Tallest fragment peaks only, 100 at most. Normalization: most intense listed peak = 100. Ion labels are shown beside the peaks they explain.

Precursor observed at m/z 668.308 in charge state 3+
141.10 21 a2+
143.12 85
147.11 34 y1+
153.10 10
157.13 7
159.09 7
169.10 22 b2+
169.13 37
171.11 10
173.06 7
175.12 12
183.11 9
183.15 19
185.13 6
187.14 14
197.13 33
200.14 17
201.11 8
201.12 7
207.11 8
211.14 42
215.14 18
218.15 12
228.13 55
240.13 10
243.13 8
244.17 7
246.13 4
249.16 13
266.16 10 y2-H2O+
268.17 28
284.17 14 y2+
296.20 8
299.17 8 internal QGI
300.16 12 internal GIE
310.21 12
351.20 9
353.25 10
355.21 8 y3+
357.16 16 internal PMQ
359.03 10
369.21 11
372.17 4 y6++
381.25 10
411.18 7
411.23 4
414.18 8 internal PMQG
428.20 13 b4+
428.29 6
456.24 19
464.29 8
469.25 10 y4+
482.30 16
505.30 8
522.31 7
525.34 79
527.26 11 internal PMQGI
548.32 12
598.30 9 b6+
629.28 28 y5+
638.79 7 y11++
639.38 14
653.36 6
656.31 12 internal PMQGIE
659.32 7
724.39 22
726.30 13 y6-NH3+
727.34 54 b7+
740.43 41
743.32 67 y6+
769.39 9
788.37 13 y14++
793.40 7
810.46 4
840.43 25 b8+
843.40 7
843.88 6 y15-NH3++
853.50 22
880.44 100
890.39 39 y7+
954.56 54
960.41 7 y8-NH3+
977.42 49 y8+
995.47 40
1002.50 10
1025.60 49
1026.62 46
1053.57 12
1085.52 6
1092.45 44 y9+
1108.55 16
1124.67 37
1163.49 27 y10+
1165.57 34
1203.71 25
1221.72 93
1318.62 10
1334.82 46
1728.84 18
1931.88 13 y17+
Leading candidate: APMQGIELADSFNC(+57.02)NAHK
Confidence: 99%
Modifications: carbamidomethylation on C14 | Bonds covered: 15 of 17 | Taxon: Nematostella vectensis | Stretches of unproven order: M3-Q4, G5-I6

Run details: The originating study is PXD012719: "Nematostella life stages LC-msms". The analysed material came from Nematostella vectensis. Digestion: trypsin. Source instrument: Q Exactive. Note that fragments of known charge are reported as if singly charged.